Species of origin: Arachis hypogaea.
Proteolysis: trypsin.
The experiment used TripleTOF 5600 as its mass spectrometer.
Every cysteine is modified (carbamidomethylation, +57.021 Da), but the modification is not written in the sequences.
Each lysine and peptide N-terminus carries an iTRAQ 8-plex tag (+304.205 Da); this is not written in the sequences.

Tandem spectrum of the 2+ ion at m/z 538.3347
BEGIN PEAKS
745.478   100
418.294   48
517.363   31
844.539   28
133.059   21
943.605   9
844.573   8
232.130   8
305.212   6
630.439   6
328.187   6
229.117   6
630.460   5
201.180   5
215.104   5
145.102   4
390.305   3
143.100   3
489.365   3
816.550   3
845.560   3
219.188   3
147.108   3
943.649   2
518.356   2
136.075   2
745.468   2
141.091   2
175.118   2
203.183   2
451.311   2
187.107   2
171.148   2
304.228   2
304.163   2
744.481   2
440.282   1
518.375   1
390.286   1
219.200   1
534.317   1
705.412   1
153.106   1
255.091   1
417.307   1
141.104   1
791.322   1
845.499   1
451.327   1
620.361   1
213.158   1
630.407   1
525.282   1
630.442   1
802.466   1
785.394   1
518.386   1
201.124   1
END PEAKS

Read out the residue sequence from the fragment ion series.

The precursor is at m/z 538.3347, its charge is 2+, and its neutral mass is 1074.655 Da.

b series | from N-terminus | start H+ (1.007):
b1 418.294: +417.287 = L/I with the terminal +304.21
b2 517.363: +99.069 = V
b3 630.442: +113.079 = L/I
b4 745.478: +115.036 = D
b5 844.539: +99.061 = V
b6 943.605: +99.066 = V
From the last b ion to the whole peptide (MH+, less water): 114.05 = N

Matched peptide: LVLDVVN. Calculated mass: 1074.659 Da. The masses do not tell L from I, so that choice is not read from the ladders.

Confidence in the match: 95%
What each peak is:
y1: 133.059
internal-LD-CO: 201.124
internal-VL: 213.158
y2-NH3: 215.104
internal-LD: 229.117
y2: 232.130
tag ion: 305.212
internal-VLD: 328.187
a1: 390.305
b1: 418.294
a2: 489.365
b2: 517.363
b3: 630.442
b4: 745.478
a5: 816.550
b5: 844.539
b6: 943.605